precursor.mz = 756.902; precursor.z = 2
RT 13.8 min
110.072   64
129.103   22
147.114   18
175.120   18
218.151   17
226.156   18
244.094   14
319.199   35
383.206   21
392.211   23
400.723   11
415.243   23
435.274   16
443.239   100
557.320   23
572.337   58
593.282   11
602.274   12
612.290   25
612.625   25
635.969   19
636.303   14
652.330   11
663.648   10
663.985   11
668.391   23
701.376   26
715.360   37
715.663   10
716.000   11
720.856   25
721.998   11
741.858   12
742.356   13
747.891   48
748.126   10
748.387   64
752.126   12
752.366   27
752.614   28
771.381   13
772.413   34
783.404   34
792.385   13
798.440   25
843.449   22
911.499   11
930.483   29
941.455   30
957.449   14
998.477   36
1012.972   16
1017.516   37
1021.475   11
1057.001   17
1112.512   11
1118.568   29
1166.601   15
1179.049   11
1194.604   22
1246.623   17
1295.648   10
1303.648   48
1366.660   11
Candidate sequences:
- QAMRDIPEGPVTAK, firm, 99%
Elemental formula: C64H109N19O21S
Theoretical neutral mass: 1511.7766 Da
Matched intensity: 30%
Backbone bonds with an ion: 7 of 13
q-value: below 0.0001
Source protein: NADH-quinone oxidoreductase subunit D (nuoD, A0A8S0X0P8)
Protein positions: 275-288
Organism: Acididesulfobacillus acetoxydans
Residues whose order the peaks leave open: Q1-D5, P7-E8, P10-V11
Ions assigned:
110.072   64 unknown
129.103   22 y1-H2O
147.114   18 y1
175.120   18 unknown
218.151   17 y2
226.156   18 unknown
244.094   14 unknown
319.199   35 y3
383.206   21 unknown
392.211   23 unknown
400.723   11 unknown
415.243   23 unknown
435.274   16 unknown
443.239   100 unknown
557.320   23 unknown
572.337   58 y6
593.282   11 unknown
602.274   12 b5
612.290   25 unknown
612.625   25 unknown
635.969   19 unknown
636.303   14 unknown
652.330   11 unknown
663.648   10 unknown
663.985   11 unknown
668.391   23 unknown
701.376   26 unknown
715.360   37 b6
715.663   10 unknown
716.000   11 unknown
720.856   25 unknown
721.998   11 unknown
741.858   12 unknown
742.356   13 unknown
747.891   48 prec-H2O++
748.126   10 unknown
748.387   64 prec-NH3++
752.126   12 unknown
752.366   27 unknown
752.614   28 unknown
771.381   13 unknown
772.413   34 unknown
783.404   34 unknown
792.385   13 unknown
798.440   25 y8
843.449   22 unknown
911.499   11 unknown
930.483   29 unknown
941.455   30 b8
957.449   14 unknown
998.477   36 b9
1012.972   16 unknown
1017.516   37 unknown
1021.475   11 unknown
1057.001   17 unknown
1112.512   11 unknown
1118.568   29 unknown
1166.601   15 a11
1179.049   11 unknown
1194.604   22 b11
1246.623   17 unknown
1295.648   10 b12
1303.648   48 unknown
1366.660   11 unknown
Further peaks fit a co-eluting peptide: RAGSAPKDQAQDQETHGGATSSAAEHFLR, charge 4, m/z 756.61; its peaks: 175.120 y1, 435.274 y3, 443.239 b5, 668.391 b7, 701.376 y5, 772.413 y6, 843.449 y7, 930.483 y8, 1017.516 y9, 1118.568 y10, 1246.623 y12, 1303.648 y13

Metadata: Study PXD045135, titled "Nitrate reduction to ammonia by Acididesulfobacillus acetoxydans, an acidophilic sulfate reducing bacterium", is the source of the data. The sample originates from Acididesulfobacillus acetoxydans. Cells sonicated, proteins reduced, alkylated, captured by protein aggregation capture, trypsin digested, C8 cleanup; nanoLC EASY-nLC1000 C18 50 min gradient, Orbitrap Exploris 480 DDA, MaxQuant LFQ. Sample conditions: strain: DSM 29876; material: cells; medium: anoxic basal medium with glycerol and yeast extract; time: mid-exponential phase; treatment: sulfate as electron acceptor (20 mM sulfate). Protease for the digest: trypsin. The spectra come from Orbitrap Exploris 480, and fragmentation was by HCD.